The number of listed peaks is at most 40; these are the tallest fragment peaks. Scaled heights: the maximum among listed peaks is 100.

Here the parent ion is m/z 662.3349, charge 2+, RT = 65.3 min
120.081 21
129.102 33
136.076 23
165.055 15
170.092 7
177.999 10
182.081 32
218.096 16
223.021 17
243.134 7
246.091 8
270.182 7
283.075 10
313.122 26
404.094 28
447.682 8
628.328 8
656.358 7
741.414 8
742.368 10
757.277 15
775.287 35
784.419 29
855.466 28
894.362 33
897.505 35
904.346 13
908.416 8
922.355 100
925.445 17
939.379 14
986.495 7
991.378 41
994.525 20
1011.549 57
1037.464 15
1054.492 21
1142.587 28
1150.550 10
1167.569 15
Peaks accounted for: 182.081 (y1 +Y); 313.122 (y2 +M); 925.445 (y7); 1054.492 (y8 +E); 1167.569 (y9 +I); 270.182 (b3 +GVI); 656.358 (b6 +EKE); 784.419 (b7 +Q); 897.505 (b8 +I); 1011.549 (b9 +N); 1142.587 (b10 +M); 908.416 (y7-NH3); 1037.464 (y8-NH3); 1150.550 (y9-NH3); 994.525 (b9-NH3); 129.102 (a2); 218.096 (int NM-CO); 243.134 (int IE); 246.091 (int NM); 136.076 (immonium Y)
Suggested sequence: GVIEKEQINMY (confidence 0.99)
Modified residues: none; Chemical formula: C58H94N14O19S; Monoisotopic mass: 1322.6540 Da; Intensity explained: 49%; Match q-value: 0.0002; Observed mass: 1322.655 Da; Order taken from the database: G1-V2, K5-E6

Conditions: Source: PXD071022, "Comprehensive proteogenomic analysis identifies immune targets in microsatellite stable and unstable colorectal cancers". Species of origin: Homo sapiens. The sample: material: primary tumor tissue (colon); clinical group: colorectal adenocarcinoma; extract: HLA class I peptides (W6/32 immunoprecipitation). Sample preparation did not include digestion with a protease. These spectra were measured on Orbitrap Ascend.